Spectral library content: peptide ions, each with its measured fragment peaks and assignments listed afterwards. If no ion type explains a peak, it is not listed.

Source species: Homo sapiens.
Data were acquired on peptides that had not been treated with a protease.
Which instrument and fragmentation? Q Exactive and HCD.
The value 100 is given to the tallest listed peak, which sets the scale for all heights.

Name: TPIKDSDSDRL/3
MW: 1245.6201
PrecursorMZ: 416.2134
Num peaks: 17
132.102 8 y1
171.113 20 a2
183.149 40 internal PI-CO
199.108 9 b2
211.144 12 internal PI
288.203 12 y2
382.531 100 y10^3+
403.230 10 y3
459.713 6 y8-NH3^2+
468.225 49 y8^2+
490.262 41 y4
524.767 35 y9^2+
573.293 44 y10^2+
605.288 12 y5
692.321 24 y6
807.347 53 y7
935.443 34 y8
Estimated confidence: 0.99

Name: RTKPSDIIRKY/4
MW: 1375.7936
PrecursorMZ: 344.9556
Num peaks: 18
182.081 28 y1
230.161 30 a2
258.156 65 b2
331.191 100 y8^3+
340.453 39 prec-H2O^4+
340.700 39 prec-NH3^4+
340.950 37 prec-NH3^4+ isotope
343.186 29 b6^2+
346.726 38 y5^2+
386.251 99 b3
391.209 32 b7-NH3^2+
399.247 39 b10^3+
447.755 70 y7^2+
496.281 72 y8^2+
579.358 37 y4
692.446 28 y5
807.469 32 y6
894.502 70 y7
Estimated confidence: 0.99

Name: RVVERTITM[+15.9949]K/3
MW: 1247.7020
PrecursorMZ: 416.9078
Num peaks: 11
130.086 12 y1-NH3
147.112 14 y1
230.150 4 y2-CH4SO
320.698 4 b5^2+
395.575 100 prec-CH4SO^3+
410.903 4 prec-H2O^3+
427.764 6 b7^2+
469.282 11 b8-H2O^2+
478.288 22 b8^2+
484.289 3 b4
551.805 8 b9^2+
Estimated confidence: 0.99